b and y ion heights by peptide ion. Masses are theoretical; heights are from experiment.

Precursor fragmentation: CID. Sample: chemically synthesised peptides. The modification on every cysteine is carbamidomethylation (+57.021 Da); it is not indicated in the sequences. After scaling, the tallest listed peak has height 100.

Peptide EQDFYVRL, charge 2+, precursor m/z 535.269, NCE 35
258.108 <4> [b2+] 288.203 <68> [y2+] 387.271 <66> [y3+] 406.719 <2> [y6++]
469.722 <12> [b7++] 470.748 <5> [y7++] 520.204 <2> [b4+] 550.335 <100> [y4+]
683.267 <1> [b5+] 697.403 <10> [y5+] 782.336 <2> [b6+] 812.430 <21> [y6+]

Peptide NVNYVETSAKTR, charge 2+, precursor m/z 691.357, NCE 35
214.119 <4> [b2+] 276.167 <6> [y2+] 328.162 <6> [b3+] 404.262 <7> [y3+]
446.248 <10> [y8++] 475.299 <11> [y4+] 491.225 <19> [b4+] 527.780 <13> [y9++]
562.331 <16> [y5+] 584.801 <100> [y10++] 590.293 <14> [b5+] 604.301 <1> [b11++]
634.336 <30> [y11++] 663.378 <27> [y6+] 719.336 <3> [b6+] 792.421 <61> [y7+]
891.489 <62> [y8+] 978.453 <2> [b9+] 1054.553 <28> [y9+] 1106.548 <2> [b10+]
1168.596 <25> [y10+] 1207.595 <1> [b11+]

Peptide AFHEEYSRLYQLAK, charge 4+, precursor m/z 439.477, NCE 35
147.113 <1> [y1+] 218.150 <3> [y2+] 219.113 <1> [b2+] 307.632 <3> [b5++]
331.234 <9> [y3+] 340.823 <1> [b8+++] 356.172 <2> [b3+] 368.224 <2> [y6++]
381.217 <4> [y9+++] 389.164 <3> [b6++] 424.231 <1> [y10+++] 432.680 <7> [b7++]
446.274 <1> [y7++] 459.293 <2> [y4+] 475.558 <3> [b11+++] 485.214 <1> [b4+]
489.790 <15> [y8++] 510.730 <1> [b8++] 512.932 <25> [y12+++] 513.253 <6> [b12+++]
536.932 <2> [b13+++] 561.954 <100> [y13+++] 567.272 <8> [b9++] 571.322 <14> [y9++]
614.257 <3> [b5+] 622.356 <2> [y5+] 635.843 <2> [y10++] 648.804 <7> [b10++]
700.364 <4> [y11++] 712.833 <8> [b11++] 769.375 <2> [b12++]